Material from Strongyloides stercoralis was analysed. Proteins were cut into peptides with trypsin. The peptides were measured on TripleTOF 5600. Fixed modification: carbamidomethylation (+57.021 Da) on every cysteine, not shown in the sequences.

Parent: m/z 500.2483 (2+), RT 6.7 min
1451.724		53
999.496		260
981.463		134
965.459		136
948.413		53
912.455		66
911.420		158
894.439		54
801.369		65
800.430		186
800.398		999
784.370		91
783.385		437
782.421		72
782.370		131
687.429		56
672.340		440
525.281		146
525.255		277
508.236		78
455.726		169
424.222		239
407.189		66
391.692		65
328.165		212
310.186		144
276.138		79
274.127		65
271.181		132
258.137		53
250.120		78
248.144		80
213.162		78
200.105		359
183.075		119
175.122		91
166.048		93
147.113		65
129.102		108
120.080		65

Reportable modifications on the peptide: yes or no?
Modifications to report: none.

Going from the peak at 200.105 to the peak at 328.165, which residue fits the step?
The match is glutamine (Q): gap 128.060, residue mass 128.059.

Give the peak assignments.
147.113 y1
424.222 y3
525.281 y4
672.340 y5
800.398 y6
200.105 b2
328.165 b3
129.102 y1-H2O
407.189 y3-NH3
508.236 y4-NH3
783.385 y6-NH3
391.692 y6-H2O^2
911.420 y7-NH3
455.726 y7-H2O^2
183.075 b2-NH3
999.496 precursor
276.138 internal-QF
120.080 imm. F

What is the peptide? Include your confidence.
AQQFTNYK (95%)